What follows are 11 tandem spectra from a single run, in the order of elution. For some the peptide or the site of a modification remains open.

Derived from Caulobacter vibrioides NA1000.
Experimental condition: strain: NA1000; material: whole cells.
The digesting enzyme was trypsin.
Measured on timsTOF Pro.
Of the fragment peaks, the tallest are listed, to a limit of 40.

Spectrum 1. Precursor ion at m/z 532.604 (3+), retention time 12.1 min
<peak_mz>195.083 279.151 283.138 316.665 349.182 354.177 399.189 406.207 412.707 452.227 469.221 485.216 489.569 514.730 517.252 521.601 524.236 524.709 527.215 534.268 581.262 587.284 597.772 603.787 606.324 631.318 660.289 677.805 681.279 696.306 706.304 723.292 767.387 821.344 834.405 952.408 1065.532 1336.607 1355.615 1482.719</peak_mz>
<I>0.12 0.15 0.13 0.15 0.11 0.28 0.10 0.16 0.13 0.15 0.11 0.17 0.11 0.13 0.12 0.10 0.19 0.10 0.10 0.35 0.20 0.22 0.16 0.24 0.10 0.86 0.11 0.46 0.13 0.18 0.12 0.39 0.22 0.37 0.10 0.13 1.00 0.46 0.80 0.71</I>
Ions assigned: 349.182 = y3+, 406.207 = y4+, 534.268 = y5+, 631.318 = y6+, 677.805 = y13++, 1482.719 = y14+, 1336.607 = y13-H2O+, 587.284 = b11-NH3++, 283.138 = internal PQG, 354.177 = internal PQGA, 485.216 = internal PQGAM
Best hit: IKGSQGEQHPQGAMK (confidence 0.90)
Share of listed intensity explained: 39%
Bond coverage: 6 of 14

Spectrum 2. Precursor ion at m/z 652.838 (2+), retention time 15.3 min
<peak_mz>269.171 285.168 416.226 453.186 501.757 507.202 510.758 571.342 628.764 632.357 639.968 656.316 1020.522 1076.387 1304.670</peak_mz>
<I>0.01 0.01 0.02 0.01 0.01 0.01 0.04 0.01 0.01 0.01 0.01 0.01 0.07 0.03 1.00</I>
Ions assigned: 416.226 = y4+, 1020.522 = y10+, 510.758 = y10++, 285.168 = b3+, 501.757 = y10-H2O++, 1304.670 = p+
Best hit: AGRPPSPPESGPR (confidence 0.60)

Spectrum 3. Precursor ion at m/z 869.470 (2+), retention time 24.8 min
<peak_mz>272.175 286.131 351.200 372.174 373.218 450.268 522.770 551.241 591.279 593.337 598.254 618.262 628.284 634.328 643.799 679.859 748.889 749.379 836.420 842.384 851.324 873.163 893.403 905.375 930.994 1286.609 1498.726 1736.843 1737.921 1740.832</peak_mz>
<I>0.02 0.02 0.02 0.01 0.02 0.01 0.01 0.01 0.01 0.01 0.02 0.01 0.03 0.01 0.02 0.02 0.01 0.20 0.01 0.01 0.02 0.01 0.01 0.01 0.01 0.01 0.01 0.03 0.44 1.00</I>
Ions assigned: 272.175 = y2+, 373.218 = y3+, 1286.609 = y12+, 643.799 = y12++, 748.889 = y14++, 1737.921 = p+
Best hit: IKPIEGGHAAIYDTPR (confidence 0.90)
Share of listed intensity explained: 26%
Bond coverage: 4 of 15

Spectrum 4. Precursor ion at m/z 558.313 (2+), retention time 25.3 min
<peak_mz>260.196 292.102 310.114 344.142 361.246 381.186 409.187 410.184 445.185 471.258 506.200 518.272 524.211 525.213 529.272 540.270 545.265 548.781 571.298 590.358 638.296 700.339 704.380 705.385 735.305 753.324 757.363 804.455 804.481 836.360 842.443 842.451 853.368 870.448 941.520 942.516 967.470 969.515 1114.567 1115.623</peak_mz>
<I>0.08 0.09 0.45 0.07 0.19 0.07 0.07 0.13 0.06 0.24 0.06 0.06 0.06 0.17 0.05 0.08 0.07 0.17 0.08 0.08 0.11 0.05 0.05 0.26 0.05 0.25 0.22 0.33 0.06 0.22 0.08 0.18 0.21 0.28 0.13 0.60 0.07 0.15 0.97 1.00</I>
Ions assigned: 571.298 = b4+, 700.339 = b5+, 757.363 = b6+, 870.448 = b7+, 969.515 = b8+, 842.451 = a7+, 941.520 = a8+, 1115.623 = p+
Best hit: WIRDEGIVK (confidence 0.90)
Share of listed intensity explained: 27%
Bond coverage: 5 of 8
Probable co-eluting peptide: GDHVDLDTLK/2 at m/z 556.78, with 260.196 = y2+, 310.114 = b3+, 361.246 = y3+, 524.211 = b5+, 704.380 = y6+, 853.368 = b8+

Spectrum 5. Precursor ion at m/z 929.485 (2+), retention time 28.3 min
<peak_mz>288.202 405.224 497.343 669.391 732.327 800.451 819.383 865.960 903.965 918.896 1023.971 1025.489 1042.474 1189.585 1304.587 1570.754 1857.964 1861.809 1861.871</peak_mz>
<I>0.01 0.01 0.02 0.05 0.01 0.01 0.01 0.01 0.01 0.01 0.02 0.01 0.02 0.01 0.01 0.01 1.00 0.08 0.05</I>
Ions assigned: 288.202 = y2+, 819.383 = y7+, 1189.585 = y10+, 497.343 = b5+, 669.391 = b7+, 1570.754 = b15+, 1857.964 = p+
Best hit: KAALLGDVRDESAEDIR (confidence 0.90)
Share of listed intensity explained: 81%
Bond coverage: 4 of 16

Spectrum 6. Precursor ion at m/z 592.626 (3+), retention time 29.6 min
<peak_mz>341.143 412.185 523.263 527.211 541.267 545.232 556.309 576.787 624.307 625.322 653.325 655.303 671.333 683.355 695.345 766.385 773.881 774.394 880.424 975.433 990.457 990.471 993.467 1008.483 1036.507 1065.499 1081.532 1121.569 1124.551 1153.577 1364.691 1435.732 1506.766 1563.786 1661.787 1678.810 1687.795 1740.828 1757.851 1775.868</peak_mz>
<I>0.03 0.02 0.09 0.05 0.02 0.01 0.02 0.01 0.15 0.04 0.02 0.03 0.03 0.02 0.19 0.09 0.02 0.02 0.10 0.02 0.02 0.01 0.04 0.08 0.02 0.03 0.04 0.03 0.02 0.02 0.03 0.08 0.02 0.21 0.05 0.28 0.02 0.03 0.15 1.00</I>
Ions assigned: 1081.532 = y9+, 541.267 = y9++, 576.787 = y10++, 625.322 = y11++, 1563.786 = y14+, 527.211 = b5+, 773.881 = y14-NH3++
Best hit: DPDAQPAETEFVTISR (confidence 0.85)
Share of listed intensity explained: 12%
Bond coverage: 4 of 15

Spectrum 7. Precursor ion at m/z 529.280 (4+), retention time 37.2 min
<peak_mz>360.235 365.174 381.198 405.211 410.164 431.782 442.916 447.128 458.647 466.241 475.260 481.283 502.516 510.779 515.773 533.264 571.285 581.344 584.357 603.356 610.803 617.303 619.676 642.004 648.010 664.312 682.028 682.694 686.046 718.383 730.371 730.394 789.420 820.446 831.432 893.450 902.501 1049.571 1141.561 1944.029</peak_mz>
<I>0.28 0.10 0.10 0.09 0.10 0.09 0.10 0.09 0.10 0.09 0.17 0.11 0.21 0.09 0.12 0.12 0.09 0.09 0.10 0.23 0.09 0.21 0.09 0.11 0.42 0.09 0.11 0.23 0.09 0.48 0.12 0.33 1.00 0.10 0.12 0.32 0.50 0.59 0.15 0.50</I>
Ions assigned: 360.235 = y3+, 475.260 = y4+, 603.356 = y5+, 718.383 = y6+, 789.420 = y7+, 902.501 = y8+, 1049.571 = y9+, 648.010 = y16+++
Best hit: ATSERPFLYFLADKDGKR (confidence 0.90)
Share of listed intensity explained: 45%
Bond coverage: 8 of 17

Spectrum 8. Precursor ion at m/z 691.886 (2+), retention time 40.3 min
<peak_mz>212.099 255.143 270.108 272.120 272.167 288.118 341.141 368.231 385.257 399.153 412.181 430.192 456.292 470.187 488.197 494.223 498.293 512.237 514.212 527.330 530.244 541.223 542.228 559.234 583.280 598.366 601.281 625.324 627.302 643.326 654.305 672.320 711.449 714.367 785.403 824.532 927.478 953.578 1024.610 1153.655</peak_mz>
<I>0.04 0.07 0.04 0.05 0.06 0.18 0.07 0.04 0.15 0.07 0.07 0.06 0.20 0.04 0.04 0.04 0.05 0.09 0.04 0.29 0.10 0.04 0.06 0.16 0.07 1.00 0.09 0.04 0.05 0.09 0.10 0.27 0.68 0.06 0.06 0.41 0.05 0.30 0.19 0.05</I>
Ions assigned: 272.167 = y2+, 385.257 = y3+, 456.292 = y4+, 527.330 = y5+, 598.366 = y6+, 711.449 = y7+, 824.532 = y8+, 953.578 = y9+, 1024.610 = y10+, 1153.655 = y11+, 430.192 = b5+, 559.234 = b6+, 672.320 = b7+, 785.403 = b8+, 927.478 = b10+, 255.143 = y2-NH3+, 368.231 = y3-NH3+, 341.141 = b4-H2O+, 412.181 = b5-H2O+, 541.223 = b6-H2O+, 654.305 = b7-H2O+, 270.108 = internal ASE-H2O, 288.118 = internal ASE
Best hit: AASEAELIAAALPR (confidence 0.99)
Share of listed intensity explained: 82%
Bond coverage: 10 of 13

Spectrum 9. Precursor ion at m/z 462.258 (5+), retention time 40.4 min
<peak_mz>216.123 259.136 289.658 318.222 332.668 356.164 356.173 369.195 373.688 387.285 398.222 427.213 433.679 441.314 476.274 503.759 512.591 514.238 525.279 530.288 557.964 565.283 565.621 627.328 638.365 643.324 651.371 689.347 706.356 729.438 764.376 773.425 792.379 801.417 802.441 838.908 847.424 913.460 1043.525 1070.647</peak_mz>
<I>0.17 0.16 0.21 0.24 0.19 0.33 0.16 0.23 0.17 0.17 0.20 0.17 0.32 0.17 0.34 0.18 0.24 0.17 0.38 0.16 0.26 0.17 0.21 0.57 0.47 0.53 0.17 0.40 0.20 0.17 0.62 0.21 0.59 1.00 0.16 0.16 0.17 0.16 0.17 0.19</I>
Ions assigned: 729.438 = y7+, 651.371 = y12++, 627.328 = b6+, 764.376 = b7+, 503.759 = b9++, 847.424 = b15++, 565.283 = b15+++, 373.688 = b7-H2O++, 838.908 = b15-NH3++, 565.621 = b15+++ iso1
Best hit: TGHLFAHELYGVRPDIIAVAK (confidence 0.90)
Share of listed intensity explained: 24%
Bond coverage: 5 of 20

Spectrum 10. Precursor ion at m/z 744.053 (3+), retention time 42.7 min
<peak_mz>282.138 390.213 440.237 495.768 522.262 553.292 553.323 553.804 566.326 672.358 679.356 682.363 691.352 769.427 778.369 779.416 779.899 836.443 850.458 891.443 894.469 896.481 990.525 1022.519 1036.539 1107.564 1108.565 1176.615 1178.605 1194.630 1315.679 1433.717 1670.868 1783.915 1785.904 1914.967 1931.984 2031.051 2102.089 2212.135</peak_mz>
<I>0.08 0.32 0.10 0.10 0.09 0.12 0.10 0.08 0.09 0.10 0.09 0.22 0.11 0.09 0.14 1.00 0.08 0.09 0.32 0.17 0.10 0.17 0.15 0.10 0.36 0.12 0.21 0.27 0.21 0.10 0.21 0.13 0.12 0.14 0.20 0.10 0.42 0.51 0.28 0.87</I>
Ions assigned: 440.237 = y4+, 553.323 = y5+, 682.363 = y6+, 779.416 = y7+, 390.213 = y7++, 850.458 = y8+, 1036.539 = y9+, 1107.564 = y10+, 1178.605 = y11+, 1315.679 = y12+, 1670.868 = y15+, 1931.984 = y17+, 2031.051 = y18+, 2102.089 = y19+, 1194.630 = b11+, 1914.967 = y17-NH3+, 769.427 = b7-NH3+, 553.292 = b10-H2O++, 1176.615 = b11-H2O+, 1433.717 = b13-H2O+
Best hit: QAVFNILEHAAWAPELHGAR (confidence 0.99)
Share of listed intensity explained: 62%
Bond coverage: 13 of 19

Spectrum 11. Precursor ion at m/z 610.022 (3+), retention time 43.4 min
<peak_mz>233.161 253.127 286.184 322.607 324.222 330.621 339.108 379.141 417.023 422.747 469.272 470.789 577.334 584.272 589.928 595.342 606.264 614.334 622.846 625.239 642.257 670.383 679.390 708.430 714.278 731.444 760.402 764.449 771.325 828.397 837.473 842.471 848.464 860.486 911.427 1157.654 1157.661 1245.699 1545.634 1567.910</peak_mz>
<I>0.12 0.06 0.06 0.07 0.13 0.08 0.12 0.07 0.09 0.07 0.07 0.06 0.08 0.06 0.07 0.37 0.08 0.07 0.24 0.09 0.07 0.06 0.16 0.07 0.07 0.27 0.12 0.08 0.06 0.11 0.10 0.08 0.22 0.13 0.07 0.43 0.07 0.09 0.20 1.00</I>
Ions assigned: 731.444 = y6+, 860.486 = y7+, 1157.654 = y10+, 622.846 = y11++, 679.390 = y12++, 1567.910 = y14+, 842.471 = y7-H2O+, 614.334 = y11-NH3++, 670.383 = y12-H2O++
Best hit: LFPLLSPSIESIEVKR (confidence 0.90)
Share of listed intensity explained: 44%
Bond coverage: 6 of 15